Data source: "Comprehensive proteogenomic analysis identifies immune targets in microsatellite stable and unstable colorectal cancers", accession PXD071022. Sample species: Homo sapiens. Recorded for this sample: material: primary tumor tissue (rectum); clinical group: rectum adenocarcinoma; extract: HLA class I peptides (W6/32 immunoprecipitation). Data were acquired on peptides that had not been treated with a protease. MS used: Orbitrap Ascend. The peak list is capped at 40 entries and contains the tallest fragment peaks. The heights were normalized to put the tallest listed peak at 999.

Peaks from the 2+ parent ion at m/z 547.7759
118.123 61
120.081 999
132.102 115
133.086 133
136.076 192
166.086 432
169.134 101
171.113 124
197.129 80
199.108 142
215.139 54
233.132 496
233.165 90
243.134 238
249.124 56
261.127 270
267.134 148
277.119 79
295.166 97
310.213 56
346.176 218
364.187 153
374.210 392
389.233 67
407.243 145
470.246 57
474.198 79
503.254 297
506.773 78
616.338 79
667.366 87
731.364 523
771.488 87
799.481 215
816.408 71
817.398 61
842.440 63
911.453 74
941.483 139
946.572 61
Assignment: M(ox)ILELDPTF 99%
Mods: oxidation on M1
Monoisotopic mass: 1093.5365 Da
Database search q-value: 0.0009
Species: Homo sapiens
Observed mass: 1093.537 Da
Order not fixed by the main ion series: M1-I2
Assignments:
120.081 → Imm-F
731.364 → b6
233.132 → a2
166.086 → y1
374.210 → b3
503.254 → b4
261.127 → b2
243.134 → internal LE
346.176 → y3-H2O
364.187 → y3
267.134 → y2
199.108 → internal PT
171.113 → internal PT-CO
667.366 → b6-CH4SO
197.129 → b2-CH4SO
616.338 → b5
911.453 → b8-H2O
816.408 → y7-H2O
249.124 → y2-H2O
310.213 → b3-CH4SO
215.139 → internal LE-CO